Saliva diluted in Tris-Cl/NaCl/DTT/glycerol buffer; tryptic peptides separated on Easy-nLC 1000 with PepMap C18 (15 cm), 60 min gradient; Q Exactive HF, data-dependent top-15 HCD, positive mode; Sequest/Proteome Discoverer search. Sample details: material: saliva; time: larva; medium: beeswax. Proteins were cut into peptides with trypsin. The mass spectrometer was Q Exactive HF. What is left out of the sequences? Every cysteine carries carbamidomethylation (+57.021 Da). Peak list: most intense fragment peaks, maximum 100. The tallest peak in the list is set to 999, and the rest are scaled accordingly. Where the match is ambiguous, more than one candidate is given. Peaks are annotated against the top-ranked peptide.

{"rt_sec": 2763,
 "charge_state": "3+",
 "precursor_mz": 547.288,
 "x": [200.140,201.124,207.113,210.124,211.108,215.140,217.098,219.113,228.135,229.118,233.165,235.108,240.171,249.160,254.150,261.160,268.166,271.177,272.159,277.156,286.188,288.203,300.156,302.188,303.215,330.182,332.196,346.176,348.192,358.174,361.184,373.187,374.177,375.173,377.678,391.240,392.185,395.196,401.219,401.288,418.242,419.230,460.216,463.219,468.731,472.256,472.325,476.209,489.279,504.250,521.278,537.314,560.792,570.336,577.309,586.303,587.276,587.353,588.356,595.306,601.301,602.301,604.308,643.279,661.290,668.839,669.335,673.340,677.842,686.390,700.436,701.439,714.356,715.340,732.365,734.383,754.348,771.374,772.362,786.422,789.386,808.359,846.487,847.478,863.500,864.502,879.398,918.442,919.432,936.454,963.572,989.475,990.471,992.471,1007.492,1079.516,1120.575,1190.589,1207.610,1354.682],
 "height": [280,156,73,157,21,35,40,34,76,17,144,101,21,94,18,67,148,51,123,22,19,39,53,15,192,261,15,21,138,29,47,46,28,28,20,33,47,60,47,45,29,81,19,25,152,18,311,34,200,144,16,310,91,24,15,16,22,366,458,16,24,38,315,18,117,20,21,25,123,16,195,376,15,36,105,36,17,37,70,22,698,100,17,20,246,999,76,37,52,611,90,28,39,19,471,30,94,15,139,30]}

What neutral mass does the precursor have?
Evaluating 3 × (m/z − 1.00728) gives 1638.842 Da.

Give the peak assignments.
y2 +RK at 303.22; y3 +D at 418.24; y4 +A at 489.28; y5 +D at 604.31; y6 +Q at 732.37; y7 +G at 789.39; y7^2 at 395.20; y8 +F at 936.45; y8^2 at 468.73; y9 +A at 1007.49; y9^2 at 504.25; y10 +L at 1120.58; y10^2 at 560.79; y11 +S at 1207.61; y12 +F at 1354.68; y12^2 at 677.84; y13^2 +I at 734.38; y2-NH3 at 286.19; y3-NH3 at 401.22; y4-NH3 at 472.26; y5-NH3 at 587.28; y6-H2O at 714.36; y6-NH3 at 715.34; y6-NH3^2 at 358.17; y7-H2O at 771.37; y7-NH3 at 772.36; y8-H2O at 918.44; y8-NH3 at 919.43; y8-NH3^2 at 460.22; y9-H2O at 989.48; y9-NH3 at 990.47; y11-NH3 at 1190.59; y11-H2O^2 at 595.31; y12-H2O^2 at 668.84; y12-NH3^2 at 669.34; b3-H2O at 268.17; b7-H2O at 686.39; internal SLA-H2O at 254.15; internal SLA at 272.16; internal IFS-H2O at 330.18; internal LAF at 332.20; internal IFS at 348.19; internal FSLA at 419.23

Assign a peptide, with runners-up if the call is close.
ATIFSLAFGQDADRK (0.99)
Likely interfering peptide: QVYLDALLR (2+, m/z 545.82): b2 at 228.14; y2 at 288.20; y3 at 401.29; y4 at 472.33; y5 at 587.35; y6 at 700.44; y7 at 863.50